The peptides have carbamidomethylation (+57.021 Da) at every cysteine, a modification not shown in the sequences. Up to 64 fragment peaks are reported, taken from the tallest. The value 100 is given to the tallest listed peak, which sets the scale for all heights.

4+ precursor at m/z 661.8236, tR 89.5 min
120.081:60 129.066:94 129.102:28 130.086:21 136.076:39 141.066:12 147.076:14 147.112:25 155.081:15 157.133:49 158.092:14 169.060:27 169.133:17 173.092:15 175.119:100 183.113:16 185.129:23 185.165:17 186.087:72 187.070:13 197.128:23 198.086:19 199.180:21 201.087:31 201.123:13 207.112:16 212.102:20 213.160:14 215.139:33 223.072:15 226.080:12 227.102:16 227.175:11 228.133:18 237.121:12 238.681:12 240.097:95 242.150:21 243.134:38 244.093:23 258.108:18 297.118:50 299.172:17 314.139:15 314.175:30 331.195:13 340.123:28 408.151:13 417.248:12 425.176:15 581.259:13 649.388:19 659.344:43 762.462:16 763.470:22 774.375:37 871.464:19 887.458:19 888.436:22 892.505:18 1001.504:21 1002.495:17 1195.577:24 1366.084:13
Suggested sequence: EQGQLEAIIQSHDGHNLDNQLER (prob. 90%)
Mods: none
Monoisotopic mass: 2643.2637 Da
Precursor error: +0.6 ppm
Explained intensity: 31%
Cleavages seen: 9 of 22
Source protein: Energy-dependent translational throttle protein EttA (ettA, B4EY48)
Protein positions: 124-146
Protein's organism: Proteus mirabilis
Observed mass: 2643.265 Da
Stretches of unproven order: E1-Q2, G3-I8, I9-D13, G14-H15, N19-Q20, L21-E22
Labelled peaks: 158.092 (y1-NH3), 175.119 (y1), 240.097 (b2-H2O), 258.108 (b2), 297.118 (b3-H2O), 299.172 (internal GQL), 340.123 (internal SHD), 417.248 (y3), 425.176 (b4-H2O), 659.344 (y5), 774.375 (y6), 887.458 (y7), 888.436 (y15++), 1001.504 (y8), 1195.577 (y10)

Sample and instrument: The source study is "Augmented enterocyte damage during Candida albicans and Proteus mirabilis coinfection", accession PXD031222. Species listed for the study: Candida albicans and Proteus mirabilis HI4320. Sample details: strain: HI4320; medium: KBM cell culture medium; treatment: none (unconditioned medium); time: 5 h. Proteolysis: trypsin. Spectra were acquired on Q Exactive HF.